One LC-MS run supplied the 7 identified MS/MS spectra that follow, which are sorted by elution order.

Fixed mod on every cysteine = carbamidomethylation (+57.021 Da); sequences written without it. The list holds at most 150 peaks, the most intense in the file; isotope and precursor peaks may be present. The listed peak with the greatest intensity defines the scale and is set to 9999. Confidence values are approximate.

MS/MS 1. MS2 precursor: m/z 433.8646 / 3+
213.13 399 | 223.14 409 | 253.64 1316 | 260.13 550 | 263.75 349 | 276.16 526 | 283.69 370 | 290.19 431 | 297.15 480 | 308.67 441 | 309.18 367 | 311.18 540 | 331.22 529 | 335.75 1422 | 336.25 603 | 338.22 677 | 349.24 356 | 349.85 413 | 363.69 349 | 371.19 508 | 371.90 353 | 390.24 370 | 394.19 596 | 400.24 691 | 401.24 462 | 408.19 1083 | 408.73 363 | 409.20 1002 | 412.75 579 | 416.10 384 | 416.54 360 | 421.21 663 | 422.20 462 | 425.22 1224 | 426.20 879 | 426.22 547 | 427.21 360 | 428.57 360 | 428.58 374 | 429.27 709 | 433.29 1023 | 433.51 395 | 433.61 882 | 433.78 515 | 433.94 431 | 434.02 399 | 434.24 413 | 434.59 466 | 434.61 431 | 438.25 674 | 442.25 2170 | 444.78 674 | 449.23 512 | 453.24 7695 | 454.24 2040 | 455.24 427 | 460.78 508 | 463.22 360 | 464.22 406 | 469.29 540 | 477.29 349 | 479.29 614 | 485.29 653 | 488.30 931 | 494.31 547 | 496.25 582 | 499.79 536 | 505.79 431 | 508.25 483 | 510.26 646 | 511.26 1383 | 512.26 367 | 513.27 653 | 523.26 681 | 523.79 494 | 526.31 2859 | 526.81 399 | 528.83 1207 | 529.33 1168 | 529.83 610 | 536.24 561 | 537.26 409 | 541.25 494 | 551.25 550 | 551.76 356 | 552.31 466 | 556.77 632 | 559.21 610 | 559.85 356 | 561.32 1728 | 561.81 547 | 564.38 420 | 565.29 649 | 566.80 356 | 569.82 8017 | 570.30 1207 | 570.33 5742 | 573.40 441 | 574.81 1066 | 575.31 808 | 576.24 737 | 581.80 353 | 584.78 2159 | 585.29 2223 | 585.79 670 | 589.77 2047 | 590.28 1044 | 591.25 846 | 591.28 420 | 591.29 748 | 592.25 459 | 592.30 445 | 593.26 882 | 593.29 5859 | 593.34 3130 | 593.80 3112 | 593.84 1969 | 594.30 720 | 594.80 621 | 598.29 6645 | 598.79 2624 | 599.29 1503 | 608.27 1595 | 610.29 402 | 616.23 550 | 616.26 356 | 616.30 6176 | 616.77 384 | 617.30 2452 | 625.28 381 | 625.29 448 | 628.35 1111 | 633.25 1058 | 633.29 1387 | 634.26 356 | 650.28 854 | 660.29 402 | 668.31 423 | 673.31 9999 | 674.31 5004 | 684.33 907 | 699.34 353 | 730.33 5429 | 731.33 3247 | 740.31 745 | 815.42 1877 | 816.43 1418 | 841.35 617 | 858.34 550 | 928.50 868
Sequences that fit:
#1 NGRNQGGYDRY	99%
Assigned peaks: y2 +RY (338.22), y3 +D (453.24), y4 +Y (616.30), y5 +G (673.31), y6 +G (730.33), y7 +Q (858.34), y10^2 +GRN (593.29), b4 (442.25), b5 +Q (570.33), b7 +GG (684.33), y4-H2O (598.29), b4-NH3 (425.22), y3 iso1 (454.24), y5 iso1 (674.31), y6 iso1 (731.33)

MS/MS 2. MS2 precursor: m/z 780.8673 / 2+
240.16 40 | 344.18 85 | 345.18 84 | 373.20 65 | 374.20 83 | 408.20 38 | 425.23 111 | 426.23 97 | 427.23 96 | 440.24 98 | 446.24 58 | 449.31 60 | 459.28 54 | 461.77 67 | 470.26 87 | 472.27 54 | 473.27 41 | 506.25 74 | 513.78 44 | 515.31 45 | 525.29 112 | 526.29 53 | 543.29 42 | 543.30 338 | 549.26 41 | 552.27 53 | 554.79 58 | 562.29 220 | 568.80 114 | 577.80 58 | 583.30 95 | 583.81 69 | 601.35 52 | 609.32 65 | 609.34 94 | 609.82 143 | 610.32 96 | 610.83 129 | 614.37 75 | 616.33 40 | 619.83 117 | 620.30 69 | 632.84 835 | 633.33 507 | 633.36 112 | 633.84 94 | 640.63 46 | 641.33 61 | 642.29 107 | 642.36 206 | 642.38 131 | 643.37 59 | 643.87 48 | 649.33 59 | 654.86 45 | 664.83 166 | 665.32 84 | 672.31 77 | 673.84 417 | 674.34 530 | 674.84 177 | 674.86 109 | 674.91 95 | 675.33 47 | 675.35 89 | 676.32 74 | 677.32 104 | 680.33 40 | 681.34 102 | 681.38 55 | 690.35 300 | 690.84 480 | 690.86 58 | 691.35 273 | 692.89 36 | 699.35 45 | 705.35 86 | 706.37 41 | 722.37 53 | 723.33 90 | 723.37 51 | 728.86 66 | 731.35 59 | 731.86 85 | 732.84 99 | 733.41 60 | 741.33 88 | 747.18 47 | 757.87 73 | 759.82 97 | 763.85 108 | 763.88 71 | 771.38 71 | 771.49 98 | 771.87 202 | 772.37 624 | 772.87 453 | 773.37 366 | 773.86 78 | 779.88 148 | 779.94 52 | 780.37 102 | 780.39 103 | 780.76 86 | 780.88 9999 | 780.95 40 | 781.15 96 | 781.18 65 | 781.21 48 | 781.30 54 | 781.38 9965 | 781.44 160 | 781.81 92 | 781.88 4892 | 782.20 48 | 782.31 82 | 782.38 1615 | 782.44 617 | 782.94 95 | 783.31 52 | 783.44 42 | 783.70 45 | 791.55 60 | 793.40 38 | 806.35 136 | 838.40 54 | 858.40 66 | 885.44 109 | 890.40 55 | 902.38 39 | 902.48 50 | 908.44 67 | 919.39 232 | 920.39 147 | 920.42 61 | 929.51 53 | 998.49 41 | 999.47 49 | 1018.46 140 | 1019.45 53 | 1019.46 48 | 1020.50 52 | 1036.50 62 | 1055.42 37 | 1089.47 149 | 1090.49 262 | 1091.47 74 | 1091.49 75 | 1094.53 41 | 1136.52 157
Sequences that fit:
#1 VDEKAVNENHKDY	99%
Assigned peaks: y3 +KDY (425.23), y4 +H (562.29), y5 +N (676.32), y7 +NE (919.39), y8 +V (1018.46), y9 +A (1089.47), y10^2 +K (609.34), y11^2 +E (673.84), b3 +VDE (344.18), b4 +K (472.27), b5 +A (543.30), b6 +V (642.36), b8 +NE (885.44), b9 +N (999.47), b10 +H (1136.52), b11^2 +K (632.84), b12^2 +D (690.35), y3-NH3 (408.20), y7-NH3 (902.38), b5-H2O (525.29), a5 (515.31), precursor-H2O^2 (771.87), y7 iso1 (920.39), y8 iso1 (1019.45)

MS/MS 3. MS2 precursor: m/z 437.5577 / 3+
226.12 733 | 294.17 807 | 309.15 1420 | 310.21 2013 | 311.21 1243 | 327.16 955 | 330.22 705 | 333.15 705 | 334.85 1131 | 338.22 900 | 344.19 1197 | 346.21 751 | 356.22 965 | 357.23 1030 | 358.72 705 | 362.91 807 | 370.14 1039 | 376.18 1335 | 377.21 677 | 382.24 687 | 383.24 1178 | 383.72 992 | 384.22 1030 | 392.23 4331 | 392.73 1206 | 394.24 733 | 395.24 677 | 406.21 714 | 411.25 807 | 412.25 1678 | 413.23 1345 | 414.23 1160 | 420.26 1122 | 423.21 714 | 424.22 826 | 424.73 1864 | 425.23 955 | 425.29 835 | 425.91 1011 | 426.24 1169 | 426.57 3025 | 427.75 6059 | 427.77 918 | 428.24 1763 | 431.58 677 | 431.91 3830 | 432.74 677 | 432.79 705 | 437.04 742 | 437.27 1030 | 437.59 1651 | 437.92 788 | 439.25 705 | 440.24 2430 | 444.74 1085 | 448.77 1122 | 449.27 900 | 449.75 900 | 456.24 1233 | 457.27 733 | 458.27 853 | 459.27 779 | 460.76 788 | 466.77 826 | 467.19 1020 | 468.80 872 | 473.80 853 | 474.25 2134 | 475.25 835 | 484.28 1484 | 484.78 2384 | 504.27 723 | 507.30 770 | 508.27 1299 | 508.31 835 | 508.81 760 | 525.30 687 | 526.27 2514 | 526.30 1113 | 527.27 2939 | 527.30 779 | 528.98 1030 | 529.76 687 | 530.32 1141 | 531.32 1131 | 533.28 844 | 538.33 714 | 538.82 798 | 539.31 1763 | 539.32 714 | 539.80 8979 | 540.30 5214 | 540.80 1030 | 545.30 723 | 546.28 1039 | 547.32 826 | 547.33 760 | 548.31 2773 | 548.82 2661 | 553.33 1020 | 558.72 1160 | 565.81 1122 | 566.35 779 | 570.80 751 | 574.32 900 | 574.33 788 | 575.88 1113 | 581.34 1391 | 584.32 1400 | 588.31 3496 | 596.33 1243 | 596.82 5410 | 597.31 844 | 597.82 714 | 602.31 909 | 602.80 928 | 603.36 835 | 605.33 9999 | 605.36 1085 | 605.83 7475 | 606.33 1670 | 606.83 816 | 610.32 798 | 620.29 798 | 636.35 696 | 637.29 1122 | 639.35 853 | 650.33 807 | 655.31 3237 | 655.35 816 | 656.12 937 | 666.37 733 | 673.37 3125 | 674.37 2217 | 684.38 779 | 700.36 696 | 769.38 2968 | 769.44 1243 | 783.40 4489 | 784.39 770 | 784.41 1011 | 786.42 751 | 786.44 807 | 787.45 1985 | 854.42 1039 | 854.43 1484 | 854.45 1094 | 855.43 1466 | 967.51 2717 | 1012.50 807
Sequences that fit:
#1 TNQLAKETDKY	99%
Assigned peaks: y2 +KY (310.21), y3 +D (425.23), y4 +T (526.27), y5 +E (655.31), y6 +K (783.40), y6^2 (392.23), y7 +A (854.43), y7^2 (427.75), y8 +L (967.51), y8^2 (484.28), y9^2 +Q (548.31), y10^2 +N (605.33), b3 +TNQ (344.19), y4-H2O (508.27), b3-NH3 (327.16), b4-NH3 (440.24), precursor-H2O^3 (431.91), y6 iso1 (784.39)

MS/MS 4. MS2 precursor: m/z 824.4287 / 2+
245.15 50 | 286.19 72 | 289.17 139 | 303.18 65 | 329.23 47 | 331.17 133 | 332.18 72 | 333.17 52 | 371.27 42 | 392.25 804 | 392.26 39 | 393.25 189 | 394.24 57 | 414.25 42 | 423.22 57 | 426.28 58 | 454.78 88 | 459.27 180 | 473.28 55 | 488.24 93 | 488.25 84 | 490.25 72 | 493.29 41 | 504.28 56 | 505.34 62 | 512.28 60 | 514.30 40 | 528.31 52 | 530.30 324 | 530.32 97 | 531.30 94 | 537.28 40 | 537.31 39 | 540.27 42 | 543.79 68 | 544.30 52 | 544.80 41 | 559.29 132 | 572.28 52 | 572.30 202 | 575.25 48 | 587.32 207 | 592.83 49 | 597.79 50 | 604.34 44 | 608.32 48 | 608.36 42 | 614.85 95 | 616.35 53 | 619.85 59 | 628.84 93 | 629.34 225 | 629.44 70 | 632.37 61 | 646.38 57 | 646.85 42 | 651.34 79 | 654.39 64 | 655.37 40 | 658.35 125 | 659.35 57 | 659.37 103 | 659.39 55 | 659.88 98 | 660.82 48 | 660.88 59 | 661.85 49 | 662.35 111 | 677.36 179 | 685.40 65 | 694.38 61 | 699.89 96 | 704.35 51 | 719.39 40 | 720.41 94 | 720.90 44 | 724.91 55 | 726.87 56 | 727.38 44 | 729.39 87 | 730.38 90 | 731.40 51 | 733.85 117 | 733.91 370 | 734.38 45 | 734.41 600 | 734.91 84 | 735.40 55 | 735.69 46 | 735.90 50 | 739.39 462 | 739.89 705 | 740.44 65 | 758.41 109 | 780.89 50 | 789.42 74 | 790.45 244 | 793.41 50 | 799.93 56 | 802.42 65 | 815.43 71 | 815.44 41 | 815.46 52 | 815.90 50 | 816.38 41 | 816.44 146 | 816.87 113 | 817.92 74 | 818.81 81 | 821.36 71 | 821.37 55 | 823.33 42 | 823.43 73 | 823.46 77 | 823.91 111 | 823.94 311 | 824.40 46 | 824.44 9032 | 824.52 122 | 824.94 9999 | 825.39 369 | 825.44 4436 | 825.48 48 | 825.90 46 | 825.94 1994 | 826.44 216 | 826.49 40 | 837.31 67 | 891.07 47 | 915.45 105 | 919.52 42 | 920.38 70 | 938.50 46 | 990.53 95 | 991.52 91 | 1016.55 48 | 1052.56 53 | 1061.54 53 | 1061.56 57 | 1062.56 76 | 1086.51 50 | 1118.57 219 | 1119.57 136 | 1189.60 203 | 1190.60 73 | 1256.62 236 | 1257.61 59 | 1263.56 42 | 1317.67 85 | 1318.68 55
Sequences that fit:
#1 AVCKAGAAERELPLY	99%
Assigned peaks: y3 +PLY (392.25), y4 +L (505.34), y6 +RE (790.45), y7 +E (919.52), y8 +A (990.53), y9 +A (1061.56), y10 +G (1118.57), y11 +A (1189.60), y12 +K (1317.67), y13^2 +C (739.39), b3 +AVC (331.17), b4 +K (459.27), b5 +A (530.30), b6 +G (587.32), b7 +A (658.35), b8 +A (729.39), b12 (1256.62), b14^2 +PL (733.91), y5-H2O (616.35), b5-H2O (512.28), a3 (303.18), a6 (559.29), precursor-H2O^2 (815.43), b7 iso1 (659.35), y10 iso1 (1119.57), y11 iso1 (1190.60), b12 iso1 (1257.61), y12 iso1 (1318.68)

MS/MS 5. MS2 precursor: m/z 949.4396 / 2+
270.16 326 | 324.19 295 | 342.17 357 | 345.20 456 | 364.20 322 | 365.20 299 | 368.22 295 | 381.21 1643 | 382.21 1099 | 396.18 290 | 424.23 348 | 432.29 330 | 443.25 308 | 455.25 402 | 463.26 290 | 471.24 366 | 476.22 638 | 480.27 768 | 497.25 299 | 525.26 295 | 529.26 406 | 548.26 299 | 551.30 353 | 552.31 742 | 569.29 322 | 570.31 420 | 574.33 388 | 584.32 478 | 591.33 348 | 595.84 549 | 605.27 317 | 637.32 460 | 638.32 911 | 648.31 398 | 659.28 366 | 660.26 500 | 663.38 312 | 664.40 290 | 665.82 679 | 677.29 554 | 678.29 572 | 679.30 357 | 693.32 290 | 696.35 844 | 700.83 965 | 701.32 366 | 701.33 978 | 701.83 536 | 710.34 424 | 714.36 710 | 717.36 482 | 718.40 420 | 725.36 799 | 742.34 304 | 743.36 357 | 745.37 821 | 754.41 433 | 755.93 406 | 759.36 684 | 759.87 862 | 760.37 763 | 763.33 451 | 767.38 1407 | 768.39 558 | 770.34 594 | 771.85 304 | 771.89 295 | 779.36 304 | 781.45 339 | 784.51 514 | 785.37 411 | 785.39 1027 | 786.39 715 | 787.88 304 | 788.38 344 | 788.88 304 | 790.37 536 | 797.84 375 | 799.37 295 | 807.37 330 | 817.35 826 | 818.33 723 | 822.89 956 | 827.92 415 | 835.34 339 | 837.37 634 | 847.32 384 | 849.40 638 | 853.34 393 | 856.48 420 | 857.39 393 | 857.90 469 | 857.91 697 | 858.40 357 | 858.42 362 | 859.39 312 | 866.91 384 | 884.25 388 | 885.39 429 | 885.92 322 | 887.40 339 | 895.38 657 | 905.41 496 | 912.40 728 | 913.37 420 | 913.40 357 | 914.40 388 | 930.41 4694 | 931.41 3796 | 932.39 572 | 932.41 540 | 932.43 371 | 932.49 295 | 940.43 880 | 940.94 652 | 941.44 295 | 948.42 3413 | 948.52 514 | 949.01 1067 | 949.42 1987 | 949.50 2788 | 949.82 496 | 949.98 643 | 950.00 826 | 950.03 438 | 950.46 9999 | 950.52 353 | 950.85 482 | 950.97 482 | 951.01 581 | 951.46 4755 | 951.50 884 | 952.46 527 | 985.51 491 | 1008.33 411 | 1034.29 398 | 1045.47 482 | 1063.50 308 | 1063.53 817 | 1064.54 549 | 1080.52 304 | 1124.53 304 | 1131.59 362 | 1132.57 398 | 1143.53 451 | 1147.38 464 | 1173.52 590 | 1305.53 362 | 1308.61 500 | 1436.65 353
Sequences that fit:
#1 GTETSNSGTLPQSSAVGSAF	99%
Assigned peaks: y3 +SAF (324.19), y4 +G (381.21), y5 +V (480.27), y6 +A (551.30), y7 +S (638.32), y8 +S (725.36), y9 +Q (853.34), y11 +LP (1063.53), y14 +SGT (1308.61), b5 (476.22), b7 +NS (677.29), b11 (1045.47), b12 +Q (1173.52), y5-NH3 (463.26), b3-H2O (270.16), b7-H2O (659.28), b7-NH3 (660.26), b8-NH3 (717.36), b9-H2O (817.35), b10-H2O (930.41), a9 (807.37), precursor-H2O^2 (940.43), y11 iso1 (1064.54)

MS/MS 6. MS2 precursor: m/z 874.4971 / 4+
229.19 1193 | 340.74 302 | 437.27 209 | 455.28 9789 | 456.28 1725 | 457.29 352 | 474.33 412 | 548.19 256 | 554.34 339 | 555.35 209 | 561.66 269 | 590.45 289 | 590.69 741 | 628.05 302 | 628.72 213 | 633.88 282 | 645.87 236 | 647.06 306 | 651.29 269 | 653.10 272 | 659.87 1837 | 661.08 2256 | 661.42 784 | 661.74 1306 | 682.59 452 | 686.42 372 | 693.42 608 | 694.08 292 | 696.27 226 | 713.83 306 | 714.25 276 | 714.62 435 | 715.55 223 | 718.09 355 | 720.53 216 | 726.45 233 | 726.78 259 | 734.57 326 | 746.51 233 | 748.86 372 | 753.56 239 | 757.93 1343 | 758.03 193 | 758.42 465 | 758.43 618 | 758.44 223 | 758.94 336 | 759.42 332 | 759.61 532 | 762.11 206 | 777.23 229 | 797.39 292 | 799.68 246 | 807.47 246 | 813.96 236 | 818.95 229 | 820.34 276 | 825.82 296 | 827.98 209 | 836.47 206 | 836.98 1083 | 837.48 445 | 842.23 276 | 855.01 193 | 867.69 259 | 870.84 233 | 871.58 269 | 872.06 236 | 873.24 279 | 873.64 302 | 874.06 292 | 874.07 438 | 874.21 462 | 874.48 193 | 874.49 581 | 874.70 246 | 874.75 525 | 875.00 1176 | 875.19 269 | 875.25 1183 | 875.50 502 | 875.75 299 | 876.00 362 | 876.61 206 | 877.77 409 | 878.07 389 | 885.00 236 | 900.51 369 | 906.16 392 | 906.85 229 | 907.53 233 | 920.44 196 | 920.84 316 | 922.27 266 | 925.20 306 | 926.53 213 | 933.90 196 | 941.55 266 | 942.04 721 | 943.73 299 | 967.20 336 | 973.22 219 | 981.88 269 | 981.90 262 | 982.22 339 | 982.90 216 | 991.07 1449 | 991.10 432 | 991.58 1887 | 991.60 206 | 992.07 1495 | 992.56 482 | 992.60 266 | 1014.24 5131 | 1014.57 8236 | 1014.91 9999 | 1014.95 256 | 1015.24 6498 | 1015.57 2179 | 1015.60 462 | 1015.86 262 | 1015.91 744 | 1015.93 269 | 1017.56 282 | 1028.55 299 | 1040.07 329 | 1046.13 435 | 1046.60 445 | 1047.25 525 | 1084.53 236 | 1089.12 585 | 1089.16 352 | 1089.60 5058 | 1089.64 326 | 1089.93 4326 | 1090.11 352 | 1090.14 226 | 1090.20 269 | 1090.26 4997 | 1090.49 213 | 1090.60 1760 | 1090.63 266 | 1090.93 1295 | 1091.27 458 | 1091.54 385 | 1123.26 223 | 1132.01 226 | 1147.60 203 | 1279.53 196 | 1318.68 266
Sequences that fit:
#1 KNQVPIVPVPLKDQDPLVPVPAKDQGPAVPEPL	90%
Assigned peaks: y2 +PL (229.19), y4 +PE (455.28), y5 +V (554.34), y9 (907.53), y13 (1318.68), y13^2 (659.87), y15^2 +PV (757.93), b18^2 (991.58), b18^3 (661.08), b29^3 (1014.57), b20^2 or b31^3 (1089.60), y4 iso1 (456.28)

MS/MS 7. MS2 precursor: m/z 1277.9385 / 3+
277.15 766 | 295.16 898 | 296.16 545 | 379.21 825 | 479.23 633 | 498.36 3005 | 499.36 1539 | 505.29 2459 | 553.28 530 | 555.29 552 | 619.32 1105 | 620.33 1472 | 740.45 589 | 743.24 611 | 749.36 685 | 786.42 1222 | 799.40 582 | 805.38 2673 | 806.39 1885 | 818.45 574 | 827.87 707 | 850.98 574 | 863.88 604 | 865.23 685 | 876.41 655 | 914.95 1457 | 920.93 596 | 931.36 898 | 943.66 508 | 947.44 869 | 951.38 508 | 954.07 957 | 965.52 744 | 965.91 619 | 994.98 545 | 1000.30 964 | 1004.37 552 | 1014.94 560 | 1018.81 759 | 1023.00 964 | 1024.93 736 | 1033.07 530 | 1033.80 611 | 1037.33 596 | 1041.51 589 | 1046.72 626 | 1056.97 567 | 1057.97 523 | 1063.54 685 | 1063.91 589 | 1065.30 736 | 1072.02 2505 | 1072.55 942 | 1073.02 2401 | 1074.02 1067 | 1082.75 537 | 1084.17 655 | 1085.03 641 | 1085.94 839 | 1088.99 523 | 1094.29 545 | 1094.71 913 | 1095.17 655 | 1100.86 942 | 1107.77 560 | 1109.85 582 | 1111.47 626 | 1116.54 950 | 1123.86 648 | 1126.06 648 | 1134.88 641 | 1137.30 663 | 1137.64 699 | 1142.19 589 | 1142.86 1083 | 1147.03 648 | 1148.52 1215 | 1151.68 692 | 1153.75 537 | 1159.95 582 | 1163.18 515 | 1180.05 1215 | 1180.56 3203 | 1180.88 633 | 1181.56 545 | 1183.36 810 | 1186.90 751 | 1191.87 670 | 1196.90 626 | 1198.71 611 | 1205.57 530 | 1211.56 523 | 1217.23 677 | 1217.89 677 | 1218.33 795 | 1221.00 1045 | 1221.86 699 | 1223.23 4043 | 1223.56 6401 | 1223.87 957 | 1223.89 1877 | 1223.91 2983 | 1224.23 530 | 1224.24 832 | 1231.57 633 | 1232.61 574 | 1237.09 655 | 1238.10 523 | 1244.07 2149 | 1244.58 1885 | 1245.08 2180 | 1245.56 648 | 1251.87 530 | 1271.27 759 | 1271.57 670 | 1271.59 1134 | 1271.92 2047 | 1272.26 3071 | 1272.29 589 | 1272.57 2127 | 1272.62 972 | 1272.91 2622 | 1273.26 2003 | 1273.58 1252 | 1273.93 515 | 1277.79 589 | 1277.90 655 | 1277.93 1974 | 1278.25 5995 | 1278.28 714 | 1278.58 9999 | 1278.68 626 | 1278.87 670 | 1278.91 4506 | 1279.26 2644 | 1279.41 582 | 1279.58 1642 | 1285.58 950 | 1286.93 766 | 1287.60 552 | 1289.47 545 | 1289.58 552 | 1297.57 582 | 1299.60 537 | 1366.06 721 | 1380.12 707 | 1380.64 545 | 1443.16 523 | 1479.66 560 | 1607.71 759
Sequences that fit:
#1 LLTGIPGSPEPEHGSVQESQVSEQPATEAAGENPLEF	90%
Assigned peaks: y2 +EF (295.16), y4 +PL (505.29), y5 +N (619.32), y7 +GE (805.38), y8 +A (876.41), y9 +A (947.44), b5 (498.36), b10 (965.52), b18^2 (914.95), b21^2 +SQV (1072.02), b23^2 +SE (1180.56), b24^2 +Q (1244.07), b28^2 (1443.16), b9-H2O (818.45), precursor-H2O^3 (1272.26)

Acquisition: Sample organism: Homo sapiens. Experimental condition: material: neural retina; clinical group: healthy (no visual impairment). The proteins had been digested by chymotrypsin. The experiment used timsTOF Pro 2 as its mass spectrometer. Low-resolution MS/MS; allow 0.5 m/z on fragment masses.